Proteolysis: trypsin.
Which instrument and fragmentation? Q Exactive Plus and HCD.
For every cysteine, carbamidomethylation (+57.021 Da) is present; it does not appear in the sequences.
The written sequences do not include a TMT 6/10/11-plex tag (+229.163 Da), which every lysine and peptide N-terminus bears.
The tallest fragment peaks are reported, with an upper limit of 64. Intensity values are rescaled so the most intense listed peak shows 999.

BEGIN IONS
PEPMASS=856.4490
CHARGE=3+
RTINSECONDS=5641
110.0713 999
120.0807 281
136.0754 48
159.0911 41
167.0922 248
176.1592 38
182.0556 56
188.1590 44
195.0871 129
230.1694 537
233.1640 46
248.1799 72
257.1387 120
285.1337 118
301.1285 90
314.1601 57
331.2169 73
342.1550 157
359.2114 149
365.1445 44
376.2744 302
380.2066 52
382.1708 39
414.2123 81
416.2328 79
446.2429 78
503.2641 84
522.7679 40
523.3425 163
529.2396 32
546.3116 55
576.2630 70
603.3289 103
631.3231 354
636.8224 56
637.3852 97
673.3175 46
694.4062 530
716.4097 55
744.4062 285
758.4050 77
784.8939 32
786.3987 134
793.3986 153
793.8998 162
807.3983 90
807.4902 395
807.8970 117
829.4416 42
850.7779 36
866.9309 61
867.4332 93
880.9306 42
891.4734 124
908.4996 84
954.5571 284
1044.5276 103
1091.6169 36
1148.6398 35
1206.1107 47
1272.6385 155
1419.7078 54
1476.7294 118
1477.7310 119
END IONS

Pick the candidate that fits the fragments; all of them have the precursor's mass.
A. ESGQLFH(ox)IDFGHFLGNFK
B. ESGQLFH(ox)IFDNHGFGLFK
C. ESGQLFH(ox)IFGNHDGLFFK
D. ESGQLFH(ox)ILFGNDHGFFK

A - ESGQLFH(ox)IDFGHFLGNFK. For the b and y ions, the match counts are 23 for A, 12 for B, 10 for C and 10 for D.

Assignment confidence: probable
Ions assigned:
110.0713: imm H
120.0807: imm F
167.0922: internal GH-CO
195.0871: internal GH
230.1694: tag ion
257.1387: internal HF-CO
285.1337: internal HF
301.1285: internal FH(ox)
331.2169: a1
342.1550: internal FGH
359.2114: b1
376.2744: y1
382.1708: internal H(ox)ID
414.2123: internal LFH(ox)
446.2429: b2
503.2641: b3
522.7679: b7^2
523.3425: y2
529.2396: internal FH(ox)ID
546.3116: y7^2
603.3289: a4
631.3231: b4
636.8224: b9^2
637.3852: y3
694.4062: y4
716.4097: a5
744.4062: b5
807.3983: b12^2
807.4902: y5
807.8970: b12^2 M+1
850.7779: precursor-NH3^3
880.9306: b13^2
891.4734: b6
954.5571: y6
1044.5276: b7
1091.6169: y7
1148.6398: y8
1272.6385: b9
1419.7078: b10
1476.7294: b11
1477.7310: b11 M+1